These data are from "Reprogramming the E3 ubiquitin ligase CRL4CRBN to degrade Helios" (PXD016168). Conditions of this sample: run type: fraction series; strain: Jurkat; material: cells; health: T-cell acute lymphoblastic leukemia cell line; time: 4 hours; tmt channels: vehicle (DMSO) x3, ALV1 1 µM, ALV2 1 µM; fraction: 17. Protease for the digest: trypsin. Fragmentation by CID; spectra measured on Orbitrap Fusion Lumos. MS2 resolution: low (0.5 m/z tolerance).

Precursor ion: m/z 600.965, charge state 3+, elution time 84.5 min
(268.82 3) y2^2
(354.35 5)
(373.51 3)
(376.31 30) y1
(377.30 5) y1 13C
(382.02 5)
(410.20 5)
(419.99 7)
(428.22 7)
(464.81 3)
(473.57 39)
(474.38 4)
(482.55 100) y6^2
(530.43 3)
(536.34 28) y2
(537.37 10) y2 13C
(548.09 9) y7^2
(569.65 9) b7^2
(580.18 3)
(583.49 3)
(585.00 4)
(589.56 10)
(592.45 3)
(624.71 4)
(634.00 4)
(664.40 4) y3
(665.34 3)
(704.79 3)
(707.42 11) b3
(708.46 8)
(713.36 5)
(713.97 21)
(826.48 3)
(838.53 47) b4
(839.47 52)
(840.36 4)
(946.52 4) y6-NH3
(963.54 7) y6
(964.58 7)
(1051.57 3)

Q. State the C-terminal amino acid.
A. Lysine (K).

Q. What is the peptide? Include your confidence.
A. (+229.16)-QYWMPDSQC(+57.02)K(+229.16) [secure, 99%]

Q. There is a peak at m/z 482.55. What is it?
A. m/z 482.55 is identified as y6^2, representing the last 6 residues (PDSQCK), charge 2+.